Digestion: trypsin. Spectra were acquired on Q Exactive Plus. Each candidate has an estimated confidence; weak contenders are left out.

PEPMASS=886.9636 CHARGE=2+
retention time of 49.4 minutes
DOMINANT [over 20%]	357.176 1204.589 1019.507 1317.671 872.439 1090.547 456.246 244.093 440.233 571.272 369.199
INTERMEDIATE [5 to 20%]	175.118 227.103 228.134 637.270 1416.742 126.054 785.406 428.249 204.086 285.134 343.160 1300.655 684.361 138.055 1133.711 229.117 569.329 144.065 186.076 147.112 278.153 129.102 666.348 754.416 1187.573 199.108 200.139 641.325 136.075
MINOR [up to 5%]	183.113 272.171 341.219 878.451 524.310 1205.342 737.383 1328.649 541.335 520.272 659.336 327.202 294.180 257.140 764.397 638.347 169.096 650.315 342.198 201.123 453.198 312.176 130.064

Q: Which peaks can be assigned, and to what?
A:
175.118	y1 +R
312.176	y2 +H
369.199	y3 +G
440.233	y4 +A
571.272	y5 +M
684.361	y6 +I
785.406	y7 +T
872.439	y8 +S
1019.507	y9 +F
1090.547	y10 +A
1204.589	y11 +N
1317.671	y12 +L
659.336	y12^2+
1416.742	y13 +V
229.117	b2 +LD
357.176	b3 +Q
456.246	b4 +V
569.329	b5 +L
754.416	b7 +NA
1187.573	y11-NH3
1300.655	y12-NH3
764.397	y14-NH3^2+
666.348	b6-NH3
737.383	b7-NH3
201.123	a2
428.249	a4
541.335	a5
878.451	parent-NH3^2+
200.139	int. QV-CO
228.134	int. QV
244.093	int. DQ
327.202	int. VLN
341.219	int. QVL
343.160	int. DQV

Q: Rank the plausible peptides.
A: LDQVLNAFSTIMAGHR 0.99